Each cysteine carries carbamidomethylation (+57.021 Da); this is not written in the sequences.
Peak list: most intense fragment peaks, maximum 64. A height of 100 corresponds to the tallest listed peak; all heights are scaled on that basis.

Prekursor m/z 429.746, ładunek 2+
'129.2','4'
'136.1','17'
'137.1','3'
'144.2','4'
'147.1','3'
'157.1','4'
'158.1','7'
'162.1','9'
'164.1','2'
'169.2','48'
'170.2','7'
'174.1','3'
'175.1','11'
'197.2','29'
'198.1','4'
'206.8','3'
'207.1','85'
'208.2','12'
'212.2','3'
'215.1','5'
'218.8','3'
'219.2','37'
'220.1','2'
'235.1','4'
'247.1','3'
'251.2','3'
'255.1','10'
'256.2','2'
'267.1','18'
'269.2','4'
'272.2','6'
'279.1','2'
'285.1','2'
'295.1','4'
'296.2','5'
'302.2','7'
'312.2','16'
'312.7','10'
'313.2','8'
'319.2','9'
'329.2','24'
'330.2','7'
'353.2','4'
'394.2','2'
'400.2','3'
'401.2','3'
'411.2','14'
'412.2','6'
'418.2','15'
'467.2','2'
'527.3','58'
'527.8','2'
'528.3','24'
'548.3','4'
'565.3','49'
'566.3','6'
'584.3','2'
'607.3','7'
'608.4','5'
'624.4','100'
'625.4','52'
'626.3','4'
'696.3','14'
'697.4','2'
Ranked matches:
- SFPVVGPR [confident, 98%]
Modified residues: none | Elemental formula: C40H63N11O10 | Calculated monoisotopic mass: 857.4759 Da | Matched intensity: 49% | Bond coverage: 5 of 7 | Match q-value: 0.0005 | Source protein: NmrA-like (Tery_3162, Q10ZN4) | Position in protein: 199-206 | Species: Trichodesmium erythraeum | Stretches of unproven order: S1-F2
Ions assigned: 624.4: y6; 207.1: a2; 527.3: y5; 625.4: y6 M+1; 329.2: y3; 312.2: y3-NH3; 411.2: y4-NH3; 175.1: y1; 255.1: y2-NH3; 312.7: y6^2; 607.3: y6-NH3; 158.1: y1-NH3; 272.2: y2; 235.1: b2; 157.1: y1-H2O

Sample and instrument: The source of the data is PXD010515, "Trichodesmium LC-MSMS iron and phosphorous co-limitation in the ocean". Taxonomy: Trichodesmium erythraeum IMS101. Digest: trypsin. The mass spectrometer was Orbitrap Fusion. Fragments were measured at unit resolution, so match them within 0.5 m/z.